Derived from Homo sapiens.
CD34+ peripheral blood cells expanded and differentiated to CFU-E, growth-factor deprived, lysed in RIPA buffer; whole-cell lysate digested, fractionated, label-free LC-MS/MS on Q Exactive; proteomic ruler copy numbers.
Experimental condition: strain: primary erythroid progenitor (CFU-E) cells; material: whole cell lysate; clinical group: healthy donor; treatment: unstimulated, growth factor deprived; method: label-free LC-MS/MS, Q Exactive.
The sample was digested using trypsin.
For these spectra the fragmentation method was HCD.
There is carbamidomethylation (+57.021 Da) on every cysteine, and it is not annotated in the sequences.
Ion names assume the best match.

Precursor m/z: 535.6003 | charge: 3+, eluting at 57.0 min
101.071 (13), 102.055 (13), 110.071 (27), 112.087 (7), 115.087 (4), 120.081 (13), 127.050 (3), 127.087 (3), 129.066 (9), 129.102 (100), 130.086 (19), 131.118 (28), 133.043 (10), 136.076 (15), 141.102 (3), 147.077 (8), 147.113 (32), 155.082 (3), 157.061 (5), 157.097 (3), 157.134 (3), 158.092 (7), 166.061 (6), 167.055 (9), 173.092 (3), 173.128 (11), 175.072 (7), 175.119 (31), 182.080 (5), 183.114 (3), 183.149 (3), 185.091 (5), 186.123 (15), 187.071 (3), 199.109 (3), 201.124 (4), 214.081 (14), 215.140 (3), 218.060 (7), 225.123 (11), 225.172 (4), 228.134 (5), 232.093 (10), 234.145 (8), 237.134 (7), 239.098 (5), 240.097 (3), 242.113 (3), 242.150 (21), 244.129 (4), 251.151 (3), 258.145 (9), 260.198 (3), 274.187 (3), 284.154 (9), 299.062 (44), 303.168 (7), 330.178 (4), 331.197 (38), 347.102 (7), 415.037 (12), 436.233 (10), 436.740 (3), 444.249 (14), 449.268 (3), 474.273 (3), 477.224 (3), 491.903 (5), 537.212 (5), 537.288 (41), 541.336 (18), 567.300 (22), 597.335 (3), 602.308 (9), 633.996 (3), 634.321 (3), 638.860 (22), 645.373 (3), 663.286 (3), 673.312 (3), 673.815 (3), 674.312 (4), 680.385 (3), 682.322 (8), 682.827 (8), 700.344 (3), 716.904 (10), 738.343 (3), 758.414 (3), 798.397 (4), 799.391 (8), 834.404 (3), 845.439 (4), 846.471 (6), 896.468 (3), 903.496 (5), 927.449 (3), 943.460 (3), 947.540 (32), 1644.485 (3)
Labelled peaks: 147.113 y1+ +K, 234.145 y2+ +S, 331.197 y3+ +P, 541.336 y5+ +PL, 903.496 y9+, 602.308 y12++ +GEN, 682.322 y13++ +C, 242.150 b2+ +LQ, 129.102 y1-H2O+, 130.086 y1-NH3+, 157.097 y3-H2O++, 673.312 y13-H2O++, 673.815 y13-NH3++, 225.123 b2-NH3+, 347.102 internal CGE, 101.071 immonium Q, 102.055 immonium E, 110.071 immonium H, 133.043 immonium C(cam), 674.312 y13-NH3++ isotope, 682.827 y13++ isotope
Best candidate: LQCGENGPAHPLPSK
How sure: near certain
PTMs: only the fixed ones
Elemental formula: C68H109N21O22S
Precursor mass error: +0.9 ppm
From protein: Protein TANC1 (TANC1, Q9C0D5)
Taxon: Homo sapiens
Residues the ladder does not order: L1-Q2, G4-N6, G7-H10, P11-L12